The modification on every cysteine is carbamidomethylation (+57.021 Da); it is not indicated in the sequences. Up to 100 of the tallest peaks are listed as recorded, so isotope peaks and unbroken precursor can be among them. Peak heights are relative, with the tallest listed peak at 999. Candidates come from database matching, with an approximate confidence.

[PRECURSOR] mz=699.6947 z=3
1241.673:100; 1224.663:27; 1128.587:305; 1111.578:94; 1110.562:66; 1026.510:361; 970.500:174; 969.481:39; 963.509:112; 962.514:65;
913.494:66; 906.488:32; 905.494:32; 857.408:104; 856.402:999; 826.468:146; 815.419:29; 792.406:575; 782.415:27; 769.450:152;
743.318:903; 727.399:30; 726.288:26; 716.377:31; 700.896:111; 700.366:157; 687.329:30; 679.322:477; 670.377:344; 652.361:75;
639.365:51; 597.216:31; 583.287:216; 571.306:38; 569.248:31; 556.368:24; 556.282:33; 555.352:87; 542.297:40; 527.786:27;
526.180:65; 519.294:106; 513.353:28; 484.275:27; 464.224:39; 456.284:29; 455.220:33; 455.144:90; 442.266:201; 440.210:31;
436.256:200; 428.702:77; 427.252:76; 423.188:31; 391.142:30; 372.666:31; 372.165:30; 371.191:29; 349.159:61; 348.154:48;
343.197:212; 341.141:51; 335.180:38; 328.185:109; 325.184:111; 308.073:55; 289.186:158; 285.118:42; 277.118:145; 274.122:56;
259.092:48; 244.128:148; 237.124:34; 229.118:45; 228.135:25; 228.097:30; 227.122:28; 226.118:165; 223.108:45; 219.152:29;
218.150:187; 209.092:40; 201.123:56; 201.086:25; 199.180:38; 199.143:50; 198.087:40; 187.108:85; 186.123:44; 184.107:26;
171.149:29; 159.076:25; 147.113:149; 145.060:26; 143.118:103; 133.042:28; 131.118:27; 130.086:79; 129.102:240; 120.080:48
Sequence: DKVVLDVGSGTGILCM(ox)FAAK
P(correct): 99%
Modified residues: oxidation on M16 | Calculated mass: 2096.0646 Da | Share of listed intensity explained: 77% | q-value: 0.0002 | Neutral mass: 2096.062 Da
Peak annotations:
- y1, 147.11
- y2, 218.15
- y3, 289.19
- y4, 436.26
- y5, 583.29
- y6, 743.32
- y6^2, 372.17
- y7, 856.40
- y7^2, 428.70
- y8, 969.48
- y9, 1026.51
- b2, 244.13
- b3, 343.20
- b4, 442.27
- b5, 555.35
- b6, 670.38
- b7, 769.45
- b8, 826.47
- b9, 913.49
- b12, 1128.59
- b13, 1241.67
- y1-H2O, 129.10
- y1-NH3, 130.09
- y2-NH3, 201.12
- y5-CH4SO, 519.29
- y6-CH4SO, 679.32
- y6-NH3, 726.29
- y7-CH4SO, 792.41
- y8-CH4SO, 905.49
- y9-CH4SO, 962.51
- b2-H2O, 226.12
- b3-H2O, 325.18
- b6-H2O, 652.36
- b12-H2O, 1110.56
- b12-NH3^2, 556.28
- int(GS), 145.06
- int(GT), 159.08
- int(VV-CO), 171.15
- int(VV), 199.14
- int(LD), 229.12
- int(LC), 274.12
- int(CM(ox)), 308.07
- int(VLD), 328.19
- int(VVLD), 427.25
- int(CM(ox)F), 455.14
- int(CM(ox)FA), 526.18
- imm(F), 120.08
- imm(C(cam)), 133.04
- y2 M+1, 219.15
- b2-H2O M+1, 227.12
- y7 M+1, 857.41

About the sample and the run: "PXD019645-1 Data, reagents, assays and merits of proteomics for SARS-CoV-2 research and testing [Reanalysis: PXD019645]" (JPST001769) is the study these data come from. The peptides result from digestion with trypsin. The instrument was Orbitrap Fusion Lumos.